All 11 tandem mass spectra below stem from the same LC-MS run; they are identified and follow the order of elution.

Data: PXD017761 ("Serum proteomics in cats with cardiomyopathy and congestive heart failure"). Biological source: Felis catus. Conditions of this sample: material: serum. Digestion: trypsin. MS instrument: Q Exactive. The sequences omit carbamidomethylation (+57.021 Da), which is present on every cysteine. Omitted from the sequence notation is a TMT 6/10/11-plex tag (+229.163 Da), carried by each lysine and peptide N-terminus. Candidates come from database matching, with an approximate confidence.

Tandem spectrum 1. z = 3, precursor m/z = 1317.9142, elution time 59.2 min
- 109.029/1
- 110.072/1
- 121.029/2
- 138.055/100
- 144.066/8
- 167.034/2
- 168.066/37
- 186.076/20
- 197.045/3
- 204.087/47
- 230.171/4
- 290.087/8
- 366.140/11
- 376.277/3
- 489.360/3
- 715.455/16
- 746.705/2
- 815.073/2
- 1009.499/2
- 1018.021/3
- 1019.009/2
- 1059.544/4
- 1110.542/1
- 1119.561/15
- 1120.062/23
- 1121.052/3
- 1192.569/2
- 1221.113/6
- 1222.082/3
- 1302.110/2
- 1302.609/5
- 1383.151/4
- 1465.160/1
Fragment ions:
* 376.277 = y1 +K
* 489.360 = y2 +L
* 715.455 = y4 +PE
* 138.055 = HexNAc fragment
* 144.066 = HexNAc fragment
* 168.066 = HexNAc-2H2O
* 186.076 = HexNAc-H2O
* 204.087 = HexNAc
* 366.140 = HexHexNAc
* 746.705 = Y1(3+)
* 1018.021 = Y0(2+)
* 1119.561 = Y1(2+)
* 1192.569 = Y1+Fuc(2+)
* 1221.113 = Y2(2+)
* 1302.110 = Y3(2+)
* 1383.151 = Y4(2+)
* 110.072 = imm(H)
* 230.171 = whole tag
* 1120.062 = Y1(2+) iso1
* 1302.609 = Y3(2+) iso1
Suggested sequence: GENFSCTASHPELK with an N-glycan of about 1915 Da, composition not settled, taking the precursor as the M+2 isotope peak
Reliability: highly likely

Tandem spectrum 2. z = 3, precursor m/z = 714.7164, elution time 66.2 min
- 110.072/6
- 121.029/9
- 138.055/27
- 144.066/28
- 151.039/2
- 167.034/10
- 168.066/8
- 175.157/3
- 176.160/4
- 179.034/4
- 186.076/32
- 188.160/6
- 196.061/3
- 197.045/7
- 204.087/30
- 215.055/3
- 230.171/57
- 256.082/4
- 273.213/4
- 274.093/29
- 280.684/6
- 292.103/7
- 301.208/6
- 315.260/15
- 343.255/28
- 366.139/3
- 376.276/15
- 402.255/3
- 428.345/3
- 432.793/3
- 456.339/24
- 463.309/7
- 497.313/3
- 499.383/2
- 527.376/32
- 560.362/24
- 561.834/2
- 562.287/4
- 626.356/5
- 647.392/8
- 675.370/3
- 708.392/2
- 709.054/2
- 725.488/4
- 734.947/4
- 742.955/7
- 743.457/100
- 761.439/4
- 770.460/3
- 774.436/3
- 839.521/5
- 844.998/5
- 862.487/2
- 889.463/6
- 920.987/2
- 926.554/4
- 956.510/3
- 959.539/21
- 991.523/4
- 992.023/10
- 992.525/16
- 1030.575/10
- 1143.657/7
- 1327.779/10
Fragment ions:
* 376.276 = y1 +K
* 463.309 = y2 +S
* 560.362 = y3 +P
* 280.684 = y3(2+)
* 647.392 = y4 +S
* 761.439 = y5 +N
* 862.487 = y6 +T
* 959.539 = y7 +P
* 1030.575 = y8 +A
* 1143.657 = y9 +I
* 343.255 = b1 +I
* 456.339 = b2 +I
* 527.376 = b3 +A
* 839.521 = b6 +PTN
* 926.554 = b7 +S
* 315.260 = a1
* 428.345 = a2
* 499.383 = a3
* 138.055 = HexNAc fragment
* 144.066 = HexNAc fragment
* 168.066 = HexNAc-2H2O
* 186.076 = HexNAc-H2O
* 204.087 = HexNAc
* 274.093 = NeuAc-H2O
* 292.103 = NeuAc
* 366.139 = HexHexNAc
* 743.457 = Y0(2+)
* 844.998 = Y1(2+)
* 230.171 = whole tag
Suggested sequence: IIAPTNSPSK with O-linked sugar of composition HexNAc1Hex1NeuAc1 (+656.228 Da); the site is not settled
Reliability: highly likely

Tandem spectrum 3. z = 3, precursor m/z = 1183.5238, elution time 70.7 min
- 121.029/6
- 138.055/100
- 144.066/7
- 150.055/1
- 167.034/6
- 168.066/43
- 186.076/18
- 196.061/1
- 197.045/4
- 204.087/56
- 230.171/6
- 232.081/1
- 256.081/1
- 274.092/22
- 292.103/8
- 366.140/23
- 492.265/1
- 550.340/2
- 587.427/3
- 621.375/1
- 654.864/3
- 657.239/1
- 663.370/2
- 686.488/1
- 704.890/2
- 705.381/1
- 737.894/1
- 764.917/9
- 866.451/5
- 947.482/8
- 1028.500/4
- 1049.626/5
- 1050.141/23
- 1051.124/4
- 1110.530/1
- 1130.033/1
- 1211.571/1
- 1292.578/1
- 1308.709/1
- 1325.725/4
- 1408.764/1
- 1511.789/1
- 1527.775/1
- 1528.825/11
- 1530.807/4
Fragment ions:
* 550.340 = y3 +SSK
* 621.375 = y4 +A
* 492.265 = b2 +DF
* 705.381 = b4 +VN
* 138.055 = HexNAc fragment
* 144.066 = HexNAc fragment
* 168.066 = HexNAc-2H2O
* 186.076 = HexNAc-H2O
* 204.087 = HexNAc
* 366.140 = HexHexNAc
* 663.370 = Y0(2+)
* 764.917 = Y1(2+)
* 866.451 = Y2(2+)
* 947.482 = Y3(2+)
* 1028.500 = Y4(2+)
* 1325.725 = Y0
* 1528.825 = Y1
* 230.171 = whole tag
Suggested sequence: DFVNASSK with an N-glycan of about 2223 Da, composition not settled
Reliability: highly likely

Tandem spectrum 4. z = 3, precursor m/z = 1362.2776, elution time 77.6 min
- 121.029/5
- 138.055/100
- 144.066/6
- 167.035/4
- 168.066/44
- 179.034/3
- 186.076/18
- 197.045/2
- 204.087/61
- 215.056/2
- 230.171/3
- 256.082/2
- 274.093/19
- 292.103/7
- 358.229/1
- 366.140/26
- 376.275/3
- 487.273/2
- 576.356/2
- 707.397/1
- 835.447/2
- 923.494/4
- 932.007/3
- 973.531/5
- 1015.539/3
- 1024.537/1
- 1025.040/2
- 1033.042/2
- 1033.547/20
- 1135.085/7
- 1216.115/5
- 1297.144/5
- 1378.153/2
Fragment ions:
* 376.275 = y1 +K
* 576.356 = y3 +AE
* 707.397 = y4 +M
* 835.447 = y5 +Q
* 358.229 = b1 +Q
* 487.273 = b2 +E
* 138.055 = HexNAc fragment
* 144.066 = HexNAc fragment
* 168.066 = HexNAc-2H2O
* 186.076 = HexNAc-H2O
* 204.087 = HexNAc
* 274.093 = NeuAc-H2O
* 292.103 = NeuAc
* 366.140 = HexHexNAc
* 932.007 = Y0(2+)
* 1033.547 = Y1(2+)
* 1135.085 = Y2(2+)
* 1216.115 = Y3(2+)
* 1297.144 = Y4(2+)
* 1378.153 = Y5(2+)
* 230.171 = whole tag
Suggested sequence: QELNNSLQMAEK plus an N-glycan near 2222 Da; its composition is open
Reliability: highly likely

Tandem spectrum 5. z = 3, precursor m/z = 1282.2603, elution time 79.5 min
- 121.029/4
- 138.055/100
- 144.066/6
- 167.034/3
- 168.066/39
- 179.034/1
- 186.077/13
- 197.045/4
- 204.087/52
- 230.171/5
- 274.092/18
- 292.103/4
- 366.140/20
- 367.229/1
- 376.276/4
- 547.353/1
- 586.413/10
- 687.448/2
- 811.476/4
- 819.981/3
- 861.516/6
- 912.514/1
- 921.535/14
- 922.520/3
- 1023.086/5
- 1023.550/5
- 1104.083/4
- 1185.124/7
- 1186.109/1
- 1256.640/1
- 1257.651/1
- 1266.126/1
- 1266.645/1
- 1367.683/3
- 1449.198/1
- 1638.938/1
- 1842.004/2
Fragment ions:
* 376.276 = y1 +K
* 586.413 = y3 +PL
* 687.448 = y4 +T
* 367.229 = b1 +H
* 138.055 = HexNAc fragment
* 144.066 = HexNAc fragment
* 168.066 = HexNAc-2H2O
* 186.077 = HexNAc-H2O
* 204.087 = HexNAc
* 274.092 = NeuAc-H2O
* 292.103 = NeuAc
* 366.140 = HexHexNAc
* 819.981 = Y0(2+)
* 921.535 = Y1(2+)
* 1023.086 = Y2(2+)
* 1104.083 = Y3(2+)
* 1185.124 = Y4(2+)
* 1266.126 = Y5(2+)
* 230.171 = whole tag
Suggested sequence: HAN(HexNAc4Hex5NeuAc2)WTLTPLK selected as M+1
Reliability: highly likely
Monoisotopic mass: 3842.7384 Da

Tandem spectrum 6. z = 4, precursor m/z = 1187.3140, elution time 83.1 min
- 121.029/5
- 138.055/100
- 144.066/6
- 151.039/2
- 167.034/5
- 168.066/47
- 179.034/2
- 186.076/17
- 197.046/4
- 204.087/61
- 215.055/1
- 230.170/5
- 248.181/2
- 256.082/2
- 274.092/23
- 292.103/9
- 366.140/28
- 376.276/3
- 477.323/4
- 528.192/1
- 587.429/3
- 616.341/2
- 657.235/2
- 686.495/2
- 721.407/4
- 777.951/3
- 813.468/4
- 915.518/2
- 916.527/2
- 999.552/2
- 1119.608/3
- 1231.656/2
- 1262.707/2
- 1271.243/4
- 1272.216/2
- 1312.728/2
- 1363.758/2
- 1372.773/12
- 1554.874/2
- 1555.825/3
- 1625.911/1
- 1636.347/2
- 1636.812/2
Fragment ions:
* 376.276 = y1 +K
* 477.323 = y2 +T
* 916.527 = y6
* 587.429 = b1 +K
* 686.495 = b2 +V
* 1231.656 = b6
* 616.341 = b6(2+)
* 721.407 = b8(2+) +PL
* 1554.874 = b9 +L
* 777.951 = b9(2+)
* 1625.911 = b10 +A
* 813.468 = b10(2+)
* 138.055 = HexNAc fragment
* 144.066 = HexNAc fragment
* 168.066 = HexNAc-2H2O
* 186.076 = HexNAc-H2O
* 204.087 = HexNAc
* 274.092 = NeuAc-H2O
* 292.103 = NeuAc
* 366.140 = HexHexNAc
* 528.192 = Hex2HexNAc
* 657.235 = HexHexNAcNeuAc
* 915.518 = Y1(3+)
* 1271.243 = Y0(2+)
* 1372.773 = Y1(2+)
* 1636.347 = Y4(2+)
* 230.170 = whole tag
Suggested sequence: KVCPQCPLLAPLN(HexNAc4Hex5NeuAc2)DTK
Reliability: highly likely
Monoisotopic mass: 4745.2152 Da | Precursor error: +2.5 ppm

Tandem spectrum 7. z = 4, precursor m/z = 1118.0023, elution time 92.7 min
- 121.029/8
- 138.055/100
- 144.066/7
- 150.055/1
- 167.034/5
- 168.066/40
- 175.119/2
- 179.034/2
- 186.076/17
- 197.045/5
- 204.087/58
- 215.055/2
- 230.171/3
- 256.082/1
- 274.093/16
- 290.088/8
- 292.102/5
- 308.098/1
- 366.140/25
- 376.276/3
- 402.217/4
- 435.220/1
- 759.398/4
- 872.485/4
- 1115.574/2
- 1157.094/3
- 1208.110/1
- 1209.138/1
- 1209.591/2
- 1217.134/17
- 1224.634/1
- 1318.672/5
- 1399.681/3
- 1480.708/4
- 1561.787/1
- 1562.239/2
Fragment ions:
* 175.119 = y1 +R
* 402.217 = b2 +GD
* 435.220 = b6(2+)
* 1224.634 = b9 +ILE
* 138.055 = HexNAc fragment
* 144.066 = HexNAc fragment
* 168.066 = HexNAc-2H2O
* 186.076 = HexNAc-H2O
* 204.087 = HexNAc
* 366.140 = HexHexNAc
* 1115.574 = Y0(2+)
* 1217.134 = Y1(2+)
* 1318.672 = Y2(2+)
* 1399.681 = Y3(2+)
* 1480.708 = Y4(2+)
* 230.171 = whole tag
Suggested sequence: GDTHTQILEGLGFNLTER carrying about 2239 Da of N-glycan of unsettled composition
Reliability: highly likely

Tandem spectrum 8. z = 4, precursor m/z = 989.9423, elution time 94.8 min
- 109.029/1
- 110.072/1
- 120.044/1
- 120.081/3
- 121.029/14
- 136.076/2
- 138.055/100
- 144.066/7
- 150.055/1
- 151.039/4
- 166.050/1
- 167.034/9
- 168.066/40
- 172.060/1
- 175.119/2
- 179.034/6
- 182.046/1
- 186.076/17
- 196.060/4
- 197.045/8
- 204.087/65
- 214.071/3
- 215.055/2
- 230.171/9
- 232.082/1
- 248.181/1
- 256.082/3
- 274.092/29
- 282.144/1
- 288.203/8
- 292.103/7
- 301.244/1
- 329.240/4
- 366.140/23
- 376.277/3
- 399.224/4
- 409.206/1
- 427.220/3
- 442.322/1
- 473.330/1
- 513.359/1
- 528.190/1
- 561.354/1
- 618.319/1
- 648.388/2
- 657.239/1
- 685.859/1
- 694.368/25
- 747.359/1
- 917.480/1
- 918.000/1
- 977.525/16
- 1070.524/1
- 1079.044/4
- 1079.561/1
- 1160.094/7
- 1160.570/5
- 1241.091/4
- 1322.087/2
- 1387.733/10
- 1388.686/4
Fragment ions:
* 175.119 = y1 +R
* 288.203 = y2 +L
* 618.319 = y5 +SQD
* 747.359 = y6 +E
* 329.240 = b1 +V
* 442.322 = b2 +I
* 513.359 = b3 +A
* 301.244 = a1
* 138.055 = HexNAc fragment
* 144.066 = HexNAc fragment
* 168.066 = HexNAc-2H2O
* 186.076 = HexNAc-H2O
* 204.087 = HexNAc
* 274.092 = NeuAc-H2O
* 292.103 = NeuAc
* 366.140 = HexHexNAc
* 528.190 = Hex2HexNAc
* 657.239 = HexHexNAcNeuAc
* 977.525 = Y1(2+)
* 1079.044 = Y2(2+)
* 1160.094 = Y3(2+)
* 1241.091 = Y4(2+)
* 136.076 = imm(Y)
* 230.171 = whole tag
Suggested sequence: VIATYLN(HexNAc4Hex5NeuAc2)ESQDLR selected as M+1
Reliability: highly likely
Monoisotopic mass: 3954.7188 Da

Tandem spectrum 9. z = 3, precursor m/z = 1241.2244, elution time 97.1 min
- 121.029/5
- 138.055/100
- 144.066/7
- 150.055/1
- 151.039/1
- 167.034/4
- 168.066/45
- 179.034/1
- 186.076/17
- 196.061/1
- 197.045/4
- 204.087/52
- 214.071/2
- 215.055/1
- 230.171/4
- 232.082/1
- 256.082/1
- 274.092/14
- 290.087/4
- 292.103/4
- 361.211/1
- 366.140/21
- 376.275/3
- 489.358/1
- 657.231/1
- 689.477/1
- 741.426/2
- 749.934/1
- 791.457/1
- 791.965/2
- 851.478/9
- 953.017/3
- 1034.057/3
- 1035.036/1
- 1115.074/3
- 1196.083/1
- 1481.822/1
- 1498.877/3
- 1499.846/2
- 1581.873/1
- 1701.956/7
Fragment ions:
* 376.275 = y1 +K
* 489.358 = y2 +L
* 689.477 = y4 +SL
* 361.211 = b1 +M
* 138.055 = HexNAc fragment
* 144.066 = HexNAc fragment
* 168.066 = HexNAc-2H2O
* 186.076 = HexNAc-H2O
* 204.087 = HexNAc
* 366.140 = HexHexNAc
* 749.934 = Y0(2+)
* 851.478 = Y1(2+)
* 953.017 = Y2(2+)
* 1034.057 = Y3(2+)
* 1115.074 = Y4(2+)
* 1196.083 = Y5(2+)
* 1498.877 = Y0
* 1701.956 = Y1
* 230.171 = whole tag
Suggested sequence: MFNTSSLLK with an N-glycan of about 2223 Da, composition not settled
Reliability: highly likely

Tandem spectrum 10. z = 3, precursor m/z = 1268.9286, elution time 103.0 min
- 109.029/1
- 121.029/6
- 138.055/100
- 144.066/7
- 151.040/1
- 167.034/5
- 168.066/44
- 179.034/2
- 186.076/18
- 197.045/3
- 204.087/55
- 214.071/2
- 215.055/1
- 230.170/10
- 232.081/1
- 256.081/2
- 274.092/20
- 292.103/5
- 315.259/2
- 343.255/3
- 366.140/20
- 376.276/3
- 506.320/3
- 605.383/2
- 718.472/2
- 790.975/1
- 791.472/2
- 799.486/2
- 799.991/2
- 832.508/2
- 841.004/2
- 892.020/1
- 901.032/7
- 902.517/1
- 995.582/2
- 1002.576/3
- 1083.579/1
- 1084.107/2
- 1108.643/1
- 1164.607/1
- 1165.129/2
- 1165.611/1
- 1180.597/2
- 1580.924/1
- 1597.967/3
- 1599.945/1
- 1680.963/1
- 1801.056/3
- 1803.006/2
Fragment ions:
* 376.276 = y1 +K
* 506.320 = b2 +YL
* 995.582 = b6
* 1108.643 = b7 +L
* 138.055 = HexNAc fragment
* 144.066 = HexNAc fragment
* 168.066 = HexNAc-2H2O
* 186.076 = HexNAc-H2O
* 204.087 = HexNAc
* 274.092 = NeuAc-H2O
* 292.103 = NeuAc
* 366.140 = HexHexNAc
* 1084.107 = Y2(2+)
* 1165.129 = Y3(2+)
* 230.170 = whole tag
Suggested sequence: YLYNVLLYN(HexNAc4Hex4NeuAc2)K selected as M+1
Reliability: highly likely
Monoisotopic mass: 3802.7475 Da

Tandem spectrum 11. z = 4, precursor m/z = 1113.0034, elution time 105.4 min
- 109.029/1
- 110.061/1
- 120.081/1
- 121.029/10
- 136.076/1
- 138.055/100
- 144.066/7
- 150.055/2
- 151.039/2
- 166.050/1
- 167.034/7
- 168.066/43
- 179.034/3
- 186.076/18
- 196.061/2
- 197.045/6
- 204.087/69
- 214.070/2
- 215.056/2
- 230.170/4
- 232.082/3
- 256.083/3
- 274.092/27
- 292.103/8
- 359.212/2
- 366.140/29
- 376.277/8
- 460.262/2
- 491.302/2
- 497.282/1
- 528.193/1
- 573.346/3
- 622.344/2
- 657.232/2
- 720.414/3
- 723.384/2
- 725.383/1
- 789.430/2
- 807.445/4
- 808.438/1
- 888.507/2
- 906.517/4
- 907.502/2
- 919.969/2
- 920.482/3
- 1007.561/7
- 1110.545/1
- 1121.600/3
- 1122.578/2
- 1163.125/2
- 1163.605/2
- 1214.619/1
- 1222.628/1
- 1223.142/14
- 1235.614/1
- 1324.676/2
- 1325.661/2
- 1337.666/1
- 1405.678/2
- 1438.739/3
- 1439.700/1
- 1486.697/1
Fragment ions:
* 376.277 = y1 +K
* 491.302 = y2 +D
* 622.344 = y3 +M
* 723.384 = y4 +T
* 1235.614 = y9
* 359.212 = b1 +E
* 460.262 = b2 +T
* 573.346 = b3 +L
* 720.414 = b4 +F
* 807.445 = b5 +S
* 906.517 = b6 +V
* 1007.561 = b7 +T
* 789.430 = b5-H2O
* 888.507 = b6-H2O
* 138.055 = HexNAc fragment
* 144.066 = HexNAc fragment
* 168.066 = HexNAc-2H2O
* 186.076 = HexNAc-H2O
* 204.087 = HexNAc
* 274.092 = NeuAc-H2O
* 292.103 = NeuAc
* 366.140 = HexHexNAc
* 528.193 = Hex2HexNAc
* 657.232 = HexHexNAcNeuAc
* 1121.600 = Y0(2+)
* 1223.142 = Y1(2+)
* 1324.676 = Y2(2+)
* 120.081 = imm(F)
* 230.170 = whole tag
Suggested sequence: ETLFSVTPGLN(HexNAc4Hex5NeuAc2)MTMDK selected as M+2
Reliability: highly likely
Monoisotopic mass: 4445.9515 Da